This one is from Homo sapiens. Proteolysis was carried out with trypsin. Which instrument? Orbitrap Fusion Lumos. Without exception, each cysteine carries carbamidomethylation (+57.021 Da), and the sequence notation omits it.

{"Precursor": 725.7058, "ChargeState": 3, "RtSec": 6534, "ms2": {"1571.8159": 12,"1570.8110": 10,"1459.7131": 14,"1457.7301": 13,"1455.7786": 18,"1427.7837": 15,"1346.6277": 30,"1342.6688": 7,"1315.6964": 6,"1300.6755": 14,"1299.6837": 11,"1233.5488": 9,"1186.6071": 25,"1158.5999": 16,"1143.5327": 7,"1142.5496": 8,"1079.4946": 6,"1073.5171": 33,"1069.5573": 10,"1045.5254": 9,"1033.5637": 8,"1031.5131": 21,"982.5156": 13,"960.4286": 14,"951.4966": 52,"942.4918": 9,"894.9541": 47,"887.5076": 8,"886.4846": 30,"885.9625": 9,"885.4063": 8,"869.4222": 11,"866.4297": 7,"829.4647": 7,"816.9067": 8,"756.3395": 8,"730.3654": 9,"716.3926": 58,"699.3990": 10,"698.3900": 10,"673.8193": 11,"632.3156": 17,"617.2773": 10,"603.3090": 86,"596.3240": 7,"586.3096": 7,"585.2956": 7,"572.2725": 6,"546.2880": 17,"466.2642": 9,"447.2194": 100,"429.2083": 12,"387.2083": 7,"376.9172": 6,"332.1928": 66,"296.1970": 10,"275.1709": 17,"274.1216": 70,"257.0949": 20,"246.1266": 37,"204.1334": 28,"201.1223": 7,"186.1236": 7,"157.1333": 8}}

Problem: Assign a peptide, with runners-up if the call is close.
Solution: LCLGVRPGECFGLLGVN[+0.9840]GAGK - secure, 99%

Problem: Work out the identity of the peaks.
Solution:
- y2-H2O, 186.1236
- y2, 204.1334
- a2, 246.1266
- b2, 274.1216
- y3, 275.1709
- y4, 332.1928
- b3, 387.2083
- y5, 447.2194
- y6, 546.2880
- y7, 603.3090
- b12++, 673.8193
- b6, 699.3990
- y8, 716.3926
- b13++, 730.3654
- y16++, 816.9067
- y9, 829.4647
- y18-H2O++, 885.9625
- y18++, 894.9541
- y19-H2O++, 942.4918
- y19++, 951.4966
- b9, 982.5156
- y20++, 1031.5131
- y11, 1033.5637
- b10, 1142.5496
- b12, 1346.6277
- b13, 1459.7131

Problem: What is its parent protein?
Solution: ATP-binding cassette sub-family A member 2 (ABCA2, Q9BZC7), residues 2073 to 2093.

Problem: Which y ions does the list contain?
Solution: y2, y3, y4, y5, y6, y7, y8, y9, y11, y16, y18, y19 and y20.

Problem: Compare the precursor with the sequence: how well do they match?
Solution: Calc. m/z 725.7065, error -0.9 ppm.